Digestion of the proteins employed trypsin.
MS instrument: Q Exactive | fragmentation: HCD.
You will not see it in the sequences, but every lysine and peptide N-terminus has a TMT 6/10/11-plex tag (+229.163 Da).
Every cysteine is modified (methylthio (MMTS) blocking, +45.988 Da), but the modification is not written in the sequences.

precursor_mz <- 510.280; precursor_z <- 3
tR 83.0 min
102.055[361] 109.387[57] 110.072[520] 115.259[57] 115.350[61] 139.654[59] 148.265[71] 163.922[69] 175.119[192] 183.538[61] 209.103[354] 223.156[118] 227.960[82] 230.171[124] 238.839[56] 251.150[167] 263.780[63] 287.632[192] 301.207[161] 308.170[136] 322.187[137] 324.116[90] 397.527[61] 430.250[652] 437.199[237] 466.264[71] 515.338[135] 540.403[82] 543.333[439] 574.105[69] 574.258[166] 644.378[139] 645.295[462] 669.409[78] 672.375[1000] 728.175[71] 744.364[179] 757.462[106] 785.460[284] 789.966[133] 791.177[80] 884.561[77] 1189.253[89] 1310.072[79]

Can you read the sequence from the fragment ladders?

The neutral mass is 1527.818 Da for the 3+ precursor at m/z 510.280.

y series, reading in from the C-terminus, initial value water plus a proton (19.018):
y1 175.119: +156.101 = R
y2 324.116: +148.997 = C(+45.99)
y3 437.199: +113.083 = L/I
y4 574.258: +137.059 = H
y5 645.295: +71.037 = A
y6 744.364: +99.069 = V
Mass difference, last y ion to MH+: 784.46 = an unresolved gap

b series, reading in from the N-terminus, initial value a proton (1.007):
b1 301.207: +300.200 = A with the terminal +229.16
b2 430.250: +129.043 = E
b3 543.333: +113.083 = L/I
b4 672.375: +129.042 = E
b5 785.460: +113.085 = L/I

Answer: the peptide is AELELVAHLCR, with calculated mass 1527.810 Da. Caveat: nothing in these steps tells L from I.

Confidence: 99%
Fragment annotation: 102.055 -> immonium E | 110.072 -> immonium H | 175.119 -> y1 | 209.103 -> int. AH | 223.156 -> int. HL-CO | 230.171 -> intact tag | 251.150 -> int. HL | 287.632 -> y4 2+ | 301.207 -> b1 | 308.170 -> int. VAH | 322.187 -> int. AHL | 324.116 -> y2 | 430.250 -> b2 | 437.199 -> y3 | 515.338 -> a3 | 543.333 -> b3 | 574.258 -> y4 | 644.378 -> a4 | 645.295 -> y5 | 672.375 -> b4 | 744.364 -> y6 | 757.462 -> a5 | 785.460 -> b5